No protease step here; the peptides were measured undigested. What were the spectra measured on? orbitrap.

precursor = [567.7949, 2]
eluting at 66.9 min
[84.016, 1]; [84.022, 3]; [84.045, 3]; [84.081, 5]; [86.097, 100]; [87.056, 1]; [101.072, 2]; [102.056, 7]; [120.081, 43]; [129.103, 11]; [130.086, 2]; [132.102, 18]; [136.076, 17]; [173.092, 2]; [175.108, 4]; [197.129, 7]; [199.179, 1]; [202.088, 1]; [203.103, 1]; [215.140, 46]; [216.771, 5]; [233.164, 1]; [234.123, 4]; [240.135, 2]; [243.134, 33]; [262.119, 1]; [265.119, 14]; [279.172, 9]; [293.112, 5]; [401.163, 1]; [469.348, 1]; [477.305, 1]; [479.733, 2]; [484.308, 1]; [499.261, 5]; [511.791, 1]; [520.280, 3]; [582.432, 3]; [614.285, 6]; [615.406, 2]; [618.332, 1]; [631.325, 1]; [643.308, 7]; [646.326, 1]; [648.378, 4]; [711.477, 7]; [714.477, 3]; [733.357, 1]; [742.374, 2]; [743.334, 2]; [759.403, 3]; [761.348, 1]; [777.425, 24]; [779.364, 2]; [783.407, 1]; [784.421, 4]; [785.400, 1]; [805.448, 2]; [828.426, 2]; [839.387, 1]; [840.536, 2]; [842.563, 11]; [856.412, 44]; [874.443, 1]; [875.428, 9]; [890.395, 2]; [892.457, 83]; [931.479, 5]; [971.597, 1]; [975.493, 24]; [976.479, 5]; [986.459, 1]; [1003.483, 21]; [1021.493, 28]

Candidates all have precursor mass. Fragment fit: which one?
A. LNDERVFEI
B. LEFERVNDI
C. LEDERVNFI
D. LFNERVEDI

The answer is C. Tally of matched b and y ions: 4 for A, 5 for B, 11 for C and 5 for D.

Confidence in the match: 99%
Peaks accounted for: y1 at 132.10; y2 at 279.17; y5 at 648.38; y6 at 777.43; y7 at 892.46; y8 at 1021.49; b2 at 243.13; b5 at 643.31; b6 at 742.37; b7 at 856.41; b8 at 1003.48; y6-H2O at 759.40; y7-H2O at 874.44; y7-NH3 at 875.43; b7-NH3 at 839.39; b8-NH3 at 986.46; a2 at 215.14; a7 at 828.43; a8 at 975.49; int NF-CO at 234.12; int NF at 262.12; int ERVN at 499.26; Imm-E-H2O at 84.05; Imm-L/I at 86.10; Imm-N at 87.06; Imm-E at 102.06; Imm-F at 120.08